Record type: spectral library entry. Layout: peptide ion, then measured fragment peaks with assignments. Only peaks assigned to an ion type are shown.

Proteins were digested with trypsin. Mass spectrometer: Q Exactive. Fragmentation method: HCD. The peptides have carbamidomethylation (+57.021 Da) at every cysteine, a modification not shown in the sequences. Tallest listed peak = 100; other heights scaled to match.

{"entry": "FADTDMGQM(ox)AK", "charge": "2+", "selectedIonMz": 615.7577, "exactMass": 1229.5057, "Mz": [101.071, 120.081, 129.102, 130.086, 147.112, 191.117, 201.123, 217.081, 218.149, 219.112, 332.106, 334.139, 365.185, 435.186, 486.266, 550.262, 606.748, 681.303, 732.334, 796.328, 897.378, 948.404, 994.386, 1012.401, 1083.432], "int": [6, 100, 16, 5, 11, 62, 5, 7, 4, 34, 4, 16, 7, 4, 6, 18, 8, 20, 7, 15, 17, 16, 5, 35, 10], "label": ["imm(Q)", "imm(F)", "y1-H2O", "y1-NH3", "y1", "a2", "y2-NH3", "DT internal", "y2", "b2", "DTD internal", "b3", "y3", "b4", "y5-CH4SO", "y5", "precursor-H2O²⁺", "y6", "y7-CH4SO", "y7", "y8", "y9-CH4SO", "y9-H2O", "y9", "y10"]}
Probability: 99%

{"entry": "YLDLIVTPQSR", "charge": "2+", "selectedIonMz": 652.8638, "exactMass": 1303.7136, "Mz": [101.071, 136.075, 173.128, 175.118, 183.112, 201.123, 226.117, 229.118, 249.159, 277.153, 342.201, 392.180, 477.268, 487.259, 505.264, 588.308, 687.375, 800.459, 913.547, 1028.570], "int": [10, 86, 10, 22, 6, 22, 6, 19, 55, 27, 17, 78, 15, 29, 25, 42, 100, 49, 16, 39], "label": ["imm(Q)", "imm(Y)", "VT-CO internal", "y1", "VT-H2O internal", "VT internal", "PQ internal", "LD internal", "a2", "b2", "LDL internal", "b3", "a4", "y4", "b4", "y5", "y6", "y7", "y8", "y9"]}
Probability: 99%

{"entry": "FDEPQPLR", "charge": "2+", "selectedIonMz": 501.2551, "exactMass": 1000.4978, "Mz": [70.066, 84.045, 86.097, 101.071, 102.055, 120.081, 175.118, 235.107, 263.101, 288.202, 305.685, 385.255, 610.365, 739.402, 854.434], "int": [36, 24, 100, 28, 13, 67, 45, 21, 35, 17, 16, 27, 49, 11, 11], "label": ["imm(P)", "imm(E-H2O)", "imm(L/I)", "imm(Q)", "imm(E)", "imm(F)", "y1", "a2", "b2", "y2", "y5²⁺", "y3", "y5", "y6", "y7"]}
Probability: 99%